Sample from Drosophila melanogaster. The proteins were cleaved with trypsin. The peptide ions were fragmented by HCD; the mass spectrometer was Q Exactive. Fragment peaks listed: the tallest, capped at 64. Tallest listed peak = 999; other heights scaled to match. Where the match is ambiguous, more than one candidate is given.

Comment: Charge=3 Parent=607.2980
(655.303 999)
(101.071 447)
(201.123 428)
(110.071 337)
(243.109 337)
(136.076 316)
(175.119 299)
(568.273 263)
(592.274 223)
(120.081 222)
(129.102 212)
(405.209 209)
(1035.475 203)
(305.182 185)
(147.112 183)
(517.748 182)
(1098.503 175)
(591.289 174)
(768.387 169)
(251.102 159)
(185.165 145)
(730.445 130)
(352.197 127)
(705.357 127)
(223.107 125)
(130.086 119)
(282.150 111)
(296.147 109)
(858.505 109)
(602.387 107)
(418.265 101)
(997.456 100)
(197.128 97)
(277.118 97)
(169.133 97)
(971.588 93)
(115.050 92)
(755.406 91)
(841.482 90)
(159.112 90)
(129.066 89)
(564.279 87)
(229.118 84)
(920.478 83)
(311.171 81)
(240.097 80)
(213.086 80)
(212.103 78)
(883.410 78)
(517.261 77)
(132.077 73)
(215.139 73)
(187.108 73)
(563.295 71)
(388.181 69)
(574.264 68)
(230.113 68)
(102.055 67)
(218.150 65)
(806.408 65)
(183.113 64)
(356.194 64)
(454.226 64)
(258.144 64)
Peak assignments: 175.119 [y1 +R], 405.209 [y3 +TE], 568.273 [y4 +Y], 655.303 [y5 +S], 768.387 [y6 +I], 883.410 [y7 +D], 997.456 [y8 +N], 1098.503 [y9 +T], 388.181 [y3-NH3], 240.097 [b2-H2O], 454.226 [b4-H2O], 591.289 [b5-H2O], 592.274 [b5-NH3], 296.147 [b5-H2O++], 705.357 [b6-NH3], 806.408 [b7-NH3], 1035.475 [b9-NH3], 517.748 [b9-H2O++], 101.071 [a1], 230.113 [a2], 183.113 [internal IS-H2O], 197.128 [internal LT-H2O], 201.123 [internal IS], 215.139 [internal LT], 223.107 [internal SY-CO], 229.118 [internal DI], 251.102 [internal SY], 352.197 [internal LTH], 102.055 [immonium E], 110.071 [immonium H], 136.076 [immonium Y]
Possible peptides:
#1 QELTHITNDISYTER | 99%
Molecular formula: C77H122N22O29
Error: -1.4 ppm
Cleavages seen: 8 of 14
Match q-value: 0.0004
Organism: Drosophila melanogaster
Order not fixed by the main ion series: Q1-I6, T13-E14